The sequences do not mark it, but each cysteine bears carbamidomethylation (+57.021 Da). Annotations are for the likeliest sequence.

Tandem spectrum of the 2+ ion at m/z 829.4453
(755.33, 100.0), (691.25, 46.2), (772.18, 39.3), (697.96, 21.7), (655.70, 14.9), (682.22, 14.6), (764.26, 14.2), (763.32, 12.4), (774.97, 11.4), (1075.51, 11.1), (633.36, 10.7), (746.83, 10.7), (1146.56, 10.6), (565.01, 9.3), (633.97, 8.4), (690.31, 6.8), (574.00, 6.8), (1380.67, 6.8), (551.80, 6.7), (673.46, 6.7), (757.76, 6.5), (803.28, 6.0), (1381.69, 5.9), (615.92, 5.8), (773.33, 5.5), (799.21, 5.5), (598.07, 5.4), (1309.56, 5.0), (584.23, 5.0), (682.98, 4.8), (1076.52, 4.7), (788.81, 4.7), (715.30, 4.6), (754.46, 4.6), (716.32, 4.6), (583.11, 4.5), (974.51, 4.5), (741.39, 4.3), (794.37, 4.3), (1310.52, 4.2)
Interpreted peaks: y5 = 583.11, y11 2+ = 690.31, y12 2+ = 772.18, b5 = 691.25, b8 = 1075.51, b9 = 1146.56, b10 = 1309.56, b11 = 1380.67, b12 2+ = 755.33, b5-H2O = 673.46, b8 isotope = 1076.52, b10 isotope = 1310.52, b11 isotope = 1381.69
Assignment: DYKKRQQKAYAKM
Probability correct: 99%
Chemical formula: C73H120N22O20S | Calculated monoisotopic mass: 1656.8770 Da | Precursor mass error: -0.6 ppm | Matched intensity: 54% | Bond coverage: 8 of 12 | Precursor neutral mass: 1656.876 Da | Termini: one end was not made by the enzyme | Order not fixed by the main ion series: K3-R5, Q6-K8

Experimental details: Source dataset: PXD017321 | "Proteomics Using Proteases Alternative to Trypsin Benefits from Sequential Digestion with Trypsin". The sample was sourced from Schizosaccharomyces pombe OY26. The study compares proteases alternative to trypsin (elastase, AspN, GluC, chymotrypsin, proteinase K), alone or in sequential digestion with trypsin, for protein identification and sequence coverage in fission yeast whole cell lysates. The runs deposited here are replicate digests of one lysate with AspN or GluC. Conditions of this sample: strain: oy26; material: whole cell lysate; extract: in-gel digest with AspN. The protease here was Asp-N. Acquisition details: instrument LTQ Orbitrap Elite, fragmentation CID. Fragment tolerance: 0.5 m/z.